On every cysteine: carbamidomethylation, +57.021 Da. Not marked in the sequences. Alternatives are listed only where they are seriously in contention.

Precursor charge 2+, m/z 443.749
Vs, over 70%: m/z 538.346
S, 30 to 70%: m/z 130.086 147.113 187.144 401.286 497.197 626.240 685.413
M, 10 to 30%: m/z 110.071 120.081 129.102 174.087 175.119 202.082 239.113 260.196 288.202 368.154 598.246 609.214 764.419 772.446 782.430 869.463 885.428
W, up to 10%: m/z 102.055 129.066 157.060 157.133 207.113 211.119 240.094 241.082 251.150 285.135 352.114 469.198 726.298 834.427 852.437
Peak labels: y1+ (175.119), y2+ (288.202), y3+ (401.286), y4+ (538.346), y5+ (685.413), y6+ (772.446), b2+ (202.082), a2+ (174.087), imm(H) (110.071), imm(F) (120.081)
Suggested sequence: NSFHLLR, probability 0.99
Elemental formula: C40H63N13O10
Theoretical neutral mass: 885.4821 Da
Intensity explained: 39%
Bonds covered: 6 of 6
Precursor neutral mass: 885.483 Da
Order taken from the database: none

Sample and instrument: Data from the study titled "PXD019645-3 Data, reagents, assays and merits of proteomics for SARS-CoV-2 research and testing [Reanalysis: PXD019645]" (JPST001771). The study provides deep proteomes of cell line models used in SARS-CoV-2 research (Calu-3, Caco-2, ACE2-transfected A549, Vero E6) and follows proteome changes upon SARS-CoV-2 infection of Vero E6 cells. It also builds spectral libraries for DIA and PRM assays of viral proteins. Sample conditions: material: cells. The digest was prepared with trypsin. Run on Orbitrap Fusion Lumos.